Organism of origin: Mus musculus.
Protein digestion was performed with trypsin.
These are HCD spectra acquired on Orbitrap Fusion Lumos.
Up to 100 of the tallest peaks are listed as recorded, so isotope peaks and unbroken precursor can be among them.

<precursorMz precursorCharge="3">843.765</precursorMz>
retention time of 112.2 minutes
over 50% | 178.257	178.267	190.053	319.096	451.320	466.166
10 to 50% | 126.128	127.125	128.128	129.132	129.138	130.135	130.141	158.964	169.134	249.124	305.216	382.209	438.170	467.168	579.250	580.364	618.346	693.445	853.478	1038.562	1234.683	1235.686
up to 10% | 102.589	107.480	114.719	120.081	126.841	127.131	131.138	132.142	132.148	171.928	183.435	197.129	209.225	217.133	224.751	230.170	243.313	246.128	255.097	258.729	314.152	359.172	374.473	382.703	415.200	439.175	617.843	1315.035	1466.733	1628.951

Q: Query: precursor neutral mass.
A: Evaluating 3 × (m/z − 1.00728) gives 2528.273 Da.

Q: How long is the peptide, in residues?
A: The peptide is 19 residues long.

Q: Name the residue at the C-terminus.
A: K, that is, lysine.

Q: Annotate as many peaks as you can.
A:
y1 +K[TMTpro]: 451.320
y2 +E: 580.364
y3 +L: 693.445
y4 +C[Carbamidomethyl]: 853.478
y6 +GQ: 1038.562
y8 +PV: 1234.683
y8++: 617.843
b1 +[Acetyl]-M[Oxidation]: 190.053
b2 +E: 319.096
b3 +F: 466.166
b4 +L: 579.250
b2-CH4SO: 255.097
a3: 438.170
internal PV-CO: 169.134
internal PV: 197.129
internal NPF: 359.172
internal LGNP: 382.209
Imm-F: 120.081
whole tag: 305.216
reporter: 126.128
reporter: 127.125
reporter: 127.131
reporter: 128.128
reporter: 129.132
reporter: 129.138
reporter: 130.135
reporter: 130.141
reporter: 131.138
reporter: 132.142
reporter: 132.148
a3 M+1: 439.175
b3 M+1: 467.168
y8++ M+1: 618.346
y8 M+1: 1235.686

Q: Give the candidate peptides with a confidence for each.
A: [Acetyl]-M[Oxidation]EFLLGNPFSTPVGQC[Carbamidomethyl]LEK[TMTpro]
Confidence: near certain, 99%

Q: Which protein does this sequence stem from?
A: TOM1-like protein 2 (Tom1l2, Q5SRX1), residues 1 to 19.

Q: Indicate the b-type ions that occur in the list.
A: b1, b2, b3 and b4.

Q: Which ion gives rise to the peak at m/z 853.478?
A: At m/z 853.478: y4, corresponding to the last 4 residues (CLEK), charge 1+.